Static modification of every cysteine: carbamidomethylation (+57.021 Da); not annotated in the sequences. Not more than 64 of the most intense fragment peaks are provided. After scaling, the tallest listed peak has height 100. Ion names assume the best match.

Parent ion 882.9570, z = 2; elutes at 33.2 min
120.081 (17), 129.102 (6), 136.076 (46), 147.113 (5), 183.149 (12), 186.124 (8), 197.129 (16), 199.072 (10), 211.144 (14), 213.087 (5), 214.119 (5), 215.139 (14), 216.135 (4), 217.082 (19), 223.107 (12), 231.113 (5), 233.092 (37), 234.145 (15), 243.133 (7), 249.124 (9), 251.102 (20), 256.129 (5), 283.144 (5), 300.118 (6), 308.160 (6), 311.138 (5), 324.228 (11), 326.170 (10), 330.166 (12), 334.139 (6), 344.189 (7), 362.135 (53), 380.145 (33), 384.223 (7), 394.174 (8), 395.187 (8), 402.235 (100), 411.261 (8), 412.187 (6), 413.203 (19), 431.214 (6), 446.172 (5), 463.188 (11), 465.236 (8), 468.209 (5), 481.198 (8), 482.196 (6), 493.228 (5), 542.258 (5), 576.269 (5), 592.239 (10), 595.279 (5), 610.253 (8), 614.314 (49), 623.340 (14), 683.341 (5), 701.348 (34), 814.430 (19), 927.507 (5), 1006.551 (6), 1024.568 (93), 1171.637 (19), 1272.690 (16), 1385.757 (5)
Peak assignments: 120.081 immonium F, 129.102 y(1)-H2O, 136.076 immonium Y, 147.113 y(1), 183.149 internal-PI-CO, 197.129 internal-IT-H2O, 199.072 internal-SE-H2O, 211.144 internal-PI, 213.087 internal-PD, 215.139 internal-IT, 216.135 y(2)-H2O, 217.082 internal-SE, 223.107 a(2), 231.113 internal-TF-H2O, 233.092 b(2)-H2O, 234.145 y(2), 243.133 internal-EI, 249.124 internal-TF, 251.102 b(2), 256.129 internal-PAS, 300.118 internal-SPD, 324.228 internal-PIL, 330.166 internal-SEI, 362.135 b(3)-H2O, 380.145 b(3), 384.223 y(4)-H2O, 402.235 y(4), 411.261 internal-PILS, 413.203 internal-LSPD, 431.214 internal-SEIT, 465.236 a(4), 468.209 internal-PDPAS, 493.228 b(4), 576.269 b(5)-H2O, 614.314 y(6), 623.340 internal-PILSPD, 683.341 y(7)-H2O, 701.348 y(7), 814.430 y(8), 927.507 y(9), 1006.551 y(10)-H2O, 1024.568 y(10), 1171.637 y(11), 1272.690 y(12), 1385.757 y(13)
Possible peptides:
  YSEITFPILSPDPASK, probability 0.99
Elemental formula: C82H125N17O26 | Bond coverage: 12 of 15 | Protein: Cytochrome f (petA, A0A0G2QXK5) | Residues: 158-173 | Measured neutral mass: 1763.899 Da | Order taken from the database: Y1-S2, P11-D12, P13-A14

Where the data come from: Proteins were subjected to digestion with trypsin. For these measurements the instrument was Q Exactive.